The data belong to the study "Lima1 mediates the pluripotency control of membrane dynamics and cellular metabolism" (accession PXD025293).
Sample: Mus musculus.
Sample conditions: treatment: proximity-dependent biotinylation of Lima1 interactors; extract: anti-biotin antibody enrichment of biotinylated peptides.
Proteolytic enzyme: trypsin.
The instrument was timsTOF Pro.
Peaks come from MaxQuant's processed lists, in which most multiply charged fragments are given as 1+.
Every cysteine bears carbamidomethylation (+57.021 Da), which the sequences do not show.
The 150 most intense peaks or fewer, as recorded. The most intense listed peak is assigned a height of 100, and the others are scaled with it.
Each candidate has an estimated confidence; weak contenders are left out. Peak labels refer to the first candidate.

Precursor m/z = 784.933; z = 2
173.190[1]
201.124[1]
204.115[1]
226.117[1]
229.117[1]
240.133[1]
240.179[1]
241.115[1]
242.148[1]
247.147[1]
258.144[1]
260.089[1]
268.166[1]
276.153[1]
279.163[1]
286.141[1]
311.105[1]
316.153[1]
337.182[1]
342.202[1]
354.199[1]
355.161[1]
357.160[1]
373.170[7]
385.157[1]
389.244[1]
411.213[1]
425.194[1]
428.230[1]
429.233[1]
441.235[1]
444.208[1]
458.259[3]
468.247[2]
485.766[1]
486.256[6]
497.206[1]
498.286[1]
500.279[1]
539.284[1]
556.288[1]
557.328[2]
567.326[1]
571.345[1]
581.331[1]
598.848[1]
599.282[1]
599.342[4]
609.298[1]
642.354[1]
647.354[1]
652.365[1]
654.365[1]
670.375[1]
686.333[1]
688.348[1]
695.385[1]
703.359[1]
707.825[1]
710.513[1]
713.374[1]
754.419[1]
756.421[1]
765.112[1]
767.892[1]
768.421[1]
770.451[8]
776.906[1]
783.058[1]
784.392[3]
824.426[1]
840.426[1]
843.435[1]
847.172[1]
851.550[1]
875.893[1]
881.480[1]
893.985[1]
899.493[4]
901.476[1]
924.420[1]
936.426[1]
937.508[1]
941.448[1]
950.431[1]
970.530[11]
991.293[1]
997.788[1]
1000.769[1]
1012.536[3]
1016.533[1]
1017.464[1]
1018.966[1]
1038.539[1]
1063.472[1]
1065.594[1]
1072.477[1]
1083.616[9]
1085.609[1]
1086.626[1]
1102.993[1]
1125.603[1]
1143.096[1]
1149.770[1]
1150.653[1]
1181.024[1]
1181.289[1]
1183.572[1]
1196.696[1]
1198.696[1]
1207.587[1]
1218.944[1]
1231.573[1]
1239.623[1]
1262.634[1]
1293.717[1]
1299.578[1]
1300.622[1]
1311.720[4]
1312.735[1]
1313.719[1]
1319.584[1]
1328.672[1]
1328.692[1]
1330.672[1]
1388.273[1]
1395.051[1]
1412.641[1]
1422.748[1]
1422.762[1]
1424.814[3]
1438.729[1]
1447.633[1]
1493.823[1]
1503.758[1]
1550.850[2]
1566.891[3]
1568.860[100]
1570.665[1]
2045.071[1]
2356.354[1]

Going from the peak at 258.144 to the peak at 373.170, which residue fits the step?
Subtraction gives 115.026, which matches the residue mass of aspartate (D) (115.027).

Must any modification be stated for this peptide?
None.

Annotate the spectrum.
y2 (276.153), y3 (389.244), y5 (557.328), y7 (770.451), y8 (899.493), y9 (970.530), y9++ (485.766), y10 (1083.616), y11 (1196.696), y11++ (598.848), y12 (1311.720), y13 (1424.814), y14++ (756.421), b3 (258.144), b4 (373.170), b5 (486.256), b6 (599.342), b7 (670.375), b10 (1012.536), b13 (1293.717), b13++ (647.354), b14 (1422.762), y8-H2O (881.480), y10-H2O (1065.594), y14-H2O (1493.823), b3-H2O (240.133), b4-H2O (355.161), b5-H2O (468.247), b6-H2O (581.331), b7-H2O (652.365), a5 (458.259), a6 (571.345), precursor (1568.860), int(IDI) (342.202), int(SIDI) (429.233)

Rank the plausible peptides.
{"GSIDILAEGRPALEK": 0.99}

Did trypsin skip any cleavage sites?
The peptide contains none.

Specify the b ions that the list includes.
b3, b4, b5, b6, b7, b10, b13 and b14.